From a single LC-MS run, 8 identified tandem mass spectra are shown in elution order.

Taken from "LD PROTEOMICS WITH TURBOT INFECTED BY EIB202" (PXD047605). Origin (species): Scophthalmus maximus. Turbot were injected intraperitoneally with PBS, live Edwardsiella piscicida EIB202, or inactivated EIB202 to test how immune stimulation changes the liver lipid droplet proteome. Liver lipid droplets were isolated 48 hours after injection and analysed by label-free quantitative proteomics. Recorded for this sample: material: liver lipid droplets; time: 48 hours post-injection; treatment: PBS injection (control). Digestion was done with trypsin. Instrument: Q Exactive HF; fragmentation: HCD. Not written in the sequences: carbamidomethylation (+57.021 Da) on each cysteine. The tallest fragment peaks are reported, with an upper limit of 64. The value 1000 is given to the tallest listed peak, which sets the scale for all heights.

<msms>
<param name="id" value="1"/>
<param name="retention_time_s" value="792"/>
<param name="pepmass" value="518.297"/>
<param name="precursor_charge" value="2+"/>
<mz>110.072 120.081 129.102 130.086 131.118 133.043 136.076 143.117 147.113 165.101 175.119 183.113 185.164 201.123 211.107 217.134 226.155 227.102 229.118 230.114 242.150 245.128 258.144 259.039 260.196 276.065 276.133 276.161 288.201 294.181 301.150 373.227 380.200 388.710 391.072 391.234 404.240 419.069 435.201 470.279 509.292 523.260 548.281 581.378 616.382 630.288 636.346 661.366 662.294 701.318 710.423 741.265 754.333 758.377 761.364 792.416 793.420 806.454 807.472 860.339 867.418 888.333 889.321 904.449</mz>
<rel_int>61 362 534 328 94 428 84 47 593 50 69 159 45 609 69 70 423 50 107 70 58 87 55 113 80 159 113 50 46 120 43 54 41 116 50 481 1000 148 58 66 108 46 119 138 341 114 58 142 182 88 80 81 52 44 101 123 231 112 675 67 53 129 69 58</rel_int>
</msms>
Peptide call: EVPEHALLK, 99%
Measured neutral mass: 1034.579 Da
Labelled peaks: y1 +K = 147.113 | y2 +L = 260.196 | y5 +HAL = 581.378 | y6 +E = 710.423 | y7 +P = 807.472 | y7++ = 404.240 | b2 +EV = 229.118 | y1-H2O = 129.102 | y1-NH3 = 130.086 | b2-H2O = 211.107 | b7-H2O = 758.377 | a2 = 201.123 | precursor-H2O++ = 509.292 | internal PEHA = 435.201 | internal PEHAL = 548.281 | internal PEHALL = 661.366 | imm H = 110.072
Probable co-eluting peptide: TQAVIGQYR, charge 2, m/z 518.28; its peaks: y1 = 175.119 | b2 = 230.114 | b3 = 301.150 | y4 = 523.260 | y5 = 636.346 | y7 = 806.454

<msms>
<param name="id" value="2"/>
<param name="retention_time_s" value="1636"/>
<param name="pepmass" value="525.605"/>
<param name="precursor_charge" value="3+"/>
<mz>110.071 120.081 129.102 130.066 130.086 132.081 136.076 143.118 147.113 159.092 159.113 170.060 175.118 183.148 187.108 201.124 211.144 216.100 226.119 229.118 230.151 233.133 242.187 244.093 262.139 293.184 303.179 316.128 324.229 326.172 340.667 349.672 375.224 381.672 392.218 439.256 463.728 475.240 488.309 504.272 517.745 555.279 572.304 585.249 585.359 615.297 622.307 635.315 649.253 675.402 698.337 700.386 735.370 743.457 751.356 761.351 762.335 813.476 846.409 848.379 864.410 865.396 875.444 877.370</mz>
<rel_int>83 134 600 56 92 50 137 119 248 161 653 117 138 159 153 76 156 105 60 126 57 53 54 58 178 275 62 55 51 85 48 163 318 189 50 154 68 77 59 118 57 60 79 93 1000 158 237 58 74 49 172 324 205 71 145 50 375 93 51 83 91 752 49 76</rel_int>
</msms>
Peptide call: LKDEEM(+15.99)IDPILDK, 99%
Measured neutral mass: 1573.793 Da
Labelled peaks: y1 +K = 147.113 | y2 +D = 262.139 | y3 +L = 375.224 | y4 +I = 488.309 | y5 +P = 585.359 | y5++ = 293.184 | y6 +D = 700.386 | y7 +I = 813.476 | b2 +LK = 242.187 | b5 +DEE = 615.297 | b6 +M(+15.99) = 762.335 | b6++ = 381.672 | y1-H2O = 129.102 | y1-NH3 = 130.086 | b6-CH4SO = 698.337 | precursor-CH4SO+++ = 504.272 | internal PIL = 324.229 | internal IDP = 326.172 | internal IDPI = 439.256
Probable co-eluting peptide: SVNEFNWR, charge 2, m/z 526.25; its peaks: y1 = 175.118 | b2 = 187.108 | y3 = 475.240 | y4 = 622.307 | y5 = 751.356 | y6 = 865.396

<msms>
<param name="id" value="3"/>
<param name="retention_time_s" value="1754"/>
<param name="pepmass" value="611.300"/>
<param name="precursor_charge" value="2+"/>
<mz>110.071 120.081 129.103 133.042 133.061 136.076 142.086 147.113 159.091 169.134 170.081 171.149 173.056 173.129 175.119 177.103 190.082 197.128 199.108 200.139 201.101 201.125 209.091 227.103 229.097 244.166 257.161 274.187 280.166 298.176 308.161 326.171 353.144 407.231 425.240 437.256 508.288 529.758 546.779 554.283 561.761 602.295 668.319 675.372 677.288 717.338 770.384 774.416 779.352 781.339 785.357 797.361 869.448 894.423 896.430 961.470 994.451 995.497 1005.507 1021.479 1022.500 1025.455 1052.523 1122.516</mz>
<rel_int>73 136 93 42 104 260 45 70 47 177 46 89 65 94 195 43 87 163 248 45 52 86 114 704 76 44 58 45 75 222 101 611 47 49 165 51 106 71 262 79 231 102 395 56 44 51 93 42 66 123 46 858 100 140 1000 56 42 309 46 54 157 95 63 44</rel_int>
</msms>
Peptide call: VPMLSDGDLM(+15.99)K, 90%
Protein's organism: Scophthalmus maximus
Measured neutral mass: 1220.585 Da
Labelled peaks: y1 +K = 147.113 | y3 +LM(+15.99) = 407.231 | y7 = 781.339 | y8 +L = 894.423 | y9 +M = 1025.455 | y10 +P = 1122.516 | y10++ = 561.761 | b2 +VP = 197.128 | y1-H2O = 129.103 | y7-CH4SO = 717.338 | y9-CH4SO = 961.470 | a2 = 169.134 | precursor-H2O++ = 602.295

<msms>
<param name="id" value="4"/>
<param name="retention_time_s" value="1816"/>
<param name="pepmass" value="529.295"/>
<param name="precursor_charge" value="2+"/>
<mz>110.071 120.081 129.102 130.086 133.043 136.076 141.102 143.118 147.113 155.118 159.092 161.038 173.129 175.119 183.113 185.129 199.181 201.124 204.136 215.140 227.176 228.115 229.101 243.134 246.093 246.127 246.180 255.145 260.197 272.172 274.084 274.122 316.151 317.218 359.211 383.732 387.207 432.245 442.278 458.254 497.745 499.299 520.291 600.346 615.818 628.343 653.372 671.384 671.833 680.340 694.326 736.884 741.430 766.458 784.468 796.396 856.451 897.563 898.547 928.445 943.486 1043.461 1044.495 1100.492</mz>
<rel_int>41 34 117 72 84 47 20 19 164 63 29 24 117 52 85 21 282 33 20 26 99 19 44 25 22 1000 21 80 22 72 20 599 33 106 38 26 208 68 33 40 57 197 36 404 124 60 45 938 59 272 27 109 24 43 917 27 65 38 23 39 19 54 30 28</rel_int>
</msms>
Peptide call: CLIATGGIPR, 99%
Measured neutral mass: 1056.575 Da
Labelled peaks: y1 +R = 175.119 | y2 +P = 272.172 | y4 +GI = 442.278 | y5 +G = 499.299 | y6 +T = 600.346 | y7 +A = 671.384 | y8 +I = 784.468 | b2 +CL = 274.122 | b3 +I = 387.207 | y2-NH3 = 255.145 | y7-H2O = 653.372 | y8-H2O = 766.458 | y8-H2O++ = 383.732 | a1 = 133.043 | a2 = 246.127 | a3 = 359.211 | precursor-H2O++ = 520.291 | internal IA = 185.129 | internal LI-CO = 199.181 | internal LI = 227.176

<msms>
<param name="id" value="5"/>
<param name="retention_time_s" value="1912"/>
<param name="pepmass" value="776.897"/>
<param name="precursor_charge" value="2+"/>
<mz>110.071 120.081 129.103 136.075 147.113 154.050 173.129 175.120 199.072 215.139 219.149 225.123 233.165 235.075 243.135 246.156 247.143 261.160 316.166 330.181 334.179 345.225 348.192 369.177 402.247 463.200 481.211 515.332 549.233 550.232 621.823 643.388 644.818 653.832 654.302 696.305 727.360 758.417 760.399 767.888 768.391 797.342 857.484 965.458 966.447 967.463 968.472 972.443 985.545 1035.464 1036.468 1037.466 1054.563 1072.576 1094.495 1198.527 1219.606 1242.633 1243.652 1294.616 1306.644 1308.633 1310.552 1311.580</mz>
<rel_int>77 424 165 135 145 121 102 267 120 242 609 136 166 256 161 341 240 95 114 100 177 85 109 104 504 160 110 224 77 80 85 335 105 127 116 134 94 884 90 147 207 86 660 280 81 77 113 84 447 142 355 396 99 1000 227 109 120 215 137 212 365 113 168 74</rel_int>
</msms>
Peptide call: VFSM(+15.99)SQVDQLGVAR, 99%
Measured neutral mass: 1551.779 Da
Labelled peaks: y1 +R = 175.120 | y2 +A = 246.156 | y3 +V = 345.225 | y4 +G = 402.247 | y5 +L = 515.332 | y6 +Q = 643.388 | y7 +D = 758.417 | y8 +V = 857.484 | y9 +Q = 985.545 | y10 +S = 1072.576 | y11 +M(+15.99) = 1219.606 | y12 +S = 1306.644 | y12++ = 653.832 | y13++ +F = 727.360 | b2 +VF = 247.143 | b3 +S = 334.179 | b4 +M(+15.99) = 481.211 | b6 +SQ = 696.305 | y10-H2O = 1054.563 | y12-CH4SO++ = 621.823 | y12-H2O++ = 644.818 | b3-H2O = 316.166 | b4-H2O = 463.200 | b5-H2O = 550.232 | a2 = 219.149 | precursor-H2O++ = 767.888 | precursor-NH3++ = 768.391 | internal SM(+15.99) = 235.075 | imm F = 120.081

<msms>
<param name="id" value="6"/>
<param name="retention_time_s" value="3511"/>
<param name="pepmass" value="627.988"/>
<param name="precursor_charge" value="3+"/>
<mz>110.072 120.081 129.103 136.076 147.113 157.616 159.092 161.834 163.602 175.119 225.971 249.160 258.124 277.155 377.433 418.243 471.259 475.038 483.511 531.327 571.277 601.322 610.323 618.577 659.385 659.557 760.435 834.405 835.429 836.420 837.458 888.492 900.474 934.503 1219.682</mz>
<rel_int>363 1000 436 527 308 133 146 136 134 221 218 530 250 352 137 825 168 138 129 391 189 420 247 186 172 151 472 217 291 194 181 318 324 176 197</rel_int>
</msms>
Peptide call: LYAWEPSFQTQIGSVR, 99%
Measured neutral mass: 1880.942 Da
Labelled peaks: y1 +R = 175.119 | y4 +GSV = 418.243 | y5 +I = 531.327 | y6 +Q = 659.385 | y7 +T = 760.435 | y8 +Q = 888.492 | y11++ +PSF = 610.323 | b2 +LY = 277.155 | y11-H2O++ = 601.322 | a2 = 249.160 | internal AW = 258.124 | internal QTQI = 471.259 | imm F = 120.081 | imm Y = 136.076 | imm W = 159.092

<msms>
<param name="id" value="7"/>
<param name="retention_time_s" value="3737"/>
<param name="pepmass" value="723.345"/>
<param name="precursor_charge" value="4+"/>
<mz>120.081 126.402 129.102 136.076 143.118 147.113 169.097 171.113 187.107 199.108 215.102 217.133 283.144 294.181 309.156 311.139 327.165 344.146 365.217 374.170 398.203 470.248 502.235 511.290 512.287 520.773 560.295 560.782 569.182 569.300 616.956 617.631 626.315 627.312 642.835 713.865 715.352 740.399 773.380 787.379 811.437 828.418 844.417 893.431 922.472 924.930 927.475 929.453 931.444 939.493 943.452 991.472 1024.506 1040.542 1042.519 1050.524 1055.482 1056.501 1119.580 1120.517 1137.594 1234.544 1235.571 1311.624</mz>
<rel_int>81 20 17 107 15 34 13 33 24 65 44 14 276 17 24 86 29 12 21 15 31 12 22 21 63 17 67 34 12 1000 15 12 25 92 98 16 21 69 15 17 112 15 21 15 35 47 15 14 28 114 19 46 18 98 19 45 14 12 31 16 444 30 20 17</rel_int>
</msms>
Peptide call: VDEFVTHTLPFEQINEGFDLM(+15.99)HAGK, 90%
Measured neutral mass: 2889.351 Da
Labelled peaks: y1 +K = 147.113 | y7 = 787.379 | y9 +GF = 991.472 | y10 +E = 1120.517 | y10+++ = 374.170 | y11 +N = 1234.544 | y16++ = 924.930 | y16+++ = 616.956 | b2 +VD = 215.102 | b3 +E = 344.146 | b8 = 929.453 | b9 +L = 1042.519 | y1-H2O = 129.102 | b9-H2O = 1024.506 | a2 = 187.107 | imm F = 120.081

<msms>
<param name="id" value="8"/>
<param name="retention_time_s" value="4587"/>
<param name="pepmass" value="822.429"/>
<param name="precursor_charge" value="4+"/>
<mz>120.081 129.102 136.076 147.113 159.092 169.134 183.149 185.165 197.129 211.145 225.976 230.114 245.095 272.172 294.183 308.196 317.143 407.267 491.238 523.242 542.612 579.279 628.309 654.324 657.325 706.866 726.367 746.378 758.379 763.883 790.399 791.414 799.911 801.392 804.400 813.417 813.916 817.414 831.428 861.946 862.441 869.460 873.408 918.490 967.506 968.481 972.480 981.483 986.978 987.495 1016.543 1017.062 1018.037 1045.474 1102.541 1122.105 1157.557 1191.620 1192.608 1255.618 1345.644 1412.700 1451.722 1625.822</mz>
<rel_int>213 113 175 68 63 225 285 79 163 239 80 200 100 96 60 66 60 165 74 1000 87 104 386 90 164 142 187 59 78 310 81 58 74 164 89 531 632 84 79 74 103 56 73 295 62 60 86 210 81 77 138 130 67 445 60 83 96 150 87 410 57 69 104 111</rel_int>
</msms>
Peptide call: KYTHEVDVGQVGVNVPIPVPLPM(+15.99)FSFTGSR, 90%
Measured neutral mass: 3285.687 Da
Labelled peaks: y6 = 654.324 | y7 +F = 801.392 | y9 +PM(+15.99) = 1045.474 | y9++ = 523.242 | y11 +PL = 1255.618 | y11++ = 628.309 | y13 +PV = 1451.722 | y13++ = 726.367 | y15++ +PI = 831.428 | y29++++ = 790.399 | b6 = 758.379 | b7 +D = 873.408 | b8 +V = 972.480 | b10 +GQ = 1157.557 | b10++ = 579.279 | b12++ +VG = 657.325 | b13 +V = 1412.700 | b13++ = 706.866 | b14++ +N = 763.883 | b15 +V = 1625.822 | b15++ = 813.417 | b15+++ = 542.612 | b16++ +P = 861.946 | b17++ +I = 918.490 | b19++ +PV = 1016.543 | y9-CH4SO = 981.483 | y9-CH4SO++ = 491.238 | y11-CH4SO = 1191.620 | b15-H2O++ = 804.400 | internal VP-CO = 169.134 | internal PI-CO = 183.149 | internal VP = 197.129 | internal PI = 211.145 | internal PM(+15.99) = 245.095 | internal PVP = 294.183 | internal PIP = 308.196 | internal VPIP = 407.267 | imm F = 120.081 | imm Y = 136.076 | b15++ M+1 = 813.916 | b16++ M+1 = 862.441